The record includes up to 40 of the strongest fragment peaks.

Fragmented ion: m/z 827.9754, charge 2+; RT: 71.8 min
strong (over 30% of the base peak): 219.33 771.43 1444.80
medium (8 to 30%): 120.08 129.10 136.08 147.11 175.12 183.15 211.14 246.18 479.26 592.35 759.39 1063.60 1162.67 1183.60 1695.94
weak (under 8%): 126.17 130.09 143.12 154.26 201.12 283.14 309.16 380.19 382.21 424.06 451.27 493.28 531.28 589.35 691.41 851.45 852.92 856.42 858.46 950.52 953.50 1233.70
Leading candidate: IPPNAVLVFDTELVK (very strong, 99%)
Modified residues: none
Theoretical neutral mass: 1653.9342 Da
Explained intensity: 64%
Backbone bonds with an ion: 10 of 14
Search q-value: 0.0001
Order not fixed by the main ion series: P3-N4, F9-D10, T11-L13
Marked peaks:
120.08,imm. F
129.10,y1-18
130.09,y1-17
147.11,y1
183.15,a2
211.14,b2
246.18,y2
283.14,int(PNA)
309.16,int(PPN)
380.19,int(PPNA)
382.21,int(PNAV)
479.26,int(PPNAV)
493.28,b5
589.35,y5
592.35,b6
771.43,y14^2
851.45,y7
950.52,y8
1063.60,y9
1162.67,y10
1233.70,y11
1444.80,y13

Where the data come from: The sample was taken from Drosophila melanogaster. Experimental condition: material: flight muscle. Proteins were cut into peptides with trypsin. MS instrument: Q Exactive HF | fragmentation: HCD.